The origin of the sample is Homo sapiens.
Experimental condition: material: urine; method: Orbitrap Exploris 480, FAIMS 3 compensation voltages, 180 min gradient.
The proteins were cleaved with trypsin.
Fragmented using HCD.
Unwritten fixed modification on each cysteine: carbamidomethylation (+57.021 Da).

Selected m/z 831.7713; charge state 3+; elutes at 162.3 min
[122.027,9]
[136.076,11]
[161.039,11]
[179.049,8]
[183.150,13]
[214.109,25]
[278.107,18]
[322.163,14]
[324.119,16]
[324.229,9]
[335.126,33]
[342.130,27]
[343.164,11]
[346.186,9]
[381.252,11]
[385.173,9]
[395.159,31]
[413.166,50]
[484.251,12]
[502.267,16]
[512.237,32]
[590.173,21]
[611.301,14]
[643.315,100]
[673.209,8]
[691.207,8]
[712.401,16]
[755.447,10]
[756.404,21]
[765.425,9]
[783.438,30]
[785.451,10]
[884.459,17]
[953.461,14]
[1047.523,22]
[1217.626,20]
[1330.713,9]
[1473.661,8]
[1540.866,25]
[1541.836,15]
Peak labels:
* 643.315 = y7
* 413.166 = b4
* 512.237 = b5
* 395.159 = b4-H2O
* 342.130 = b3
* 1540.866 = y15
* 1047.523 = y10
* 756.404 = y8
* 1217.626 = y12
* 884.459 = y9
* 502.267 = internal YQIP
* 324.119 = b3-H2O
* 322.163 = y7^2+
* 953.461 = b9
* 611.301 = b6
* 343.164 = internal VEN
* 381.252 = internal PILG
* 136.076 = Y immonium
* 385.173 = a4
* 1330.713 = y13
* 346.186 = y4
* 324.229 = internal PIL
Peptide matches: {"[Gln->pyro-Glu]-QETAVVENVPILGLYQIPAEGGGR": 0.99}
PTMs: cyclisation to pyroglutamate on the N-terminus
Chemical formula: C111H177N29O36
Calculated monoisotopic mass: 2492.2911 Da
Error: +0.4 ppm
Intensity explained: 65%
Bond coverage: 12 of 23
Stretches of unproven order: Q1-T3, E7-V9, P10-I11, G13-L14, P18-E20, G21-R24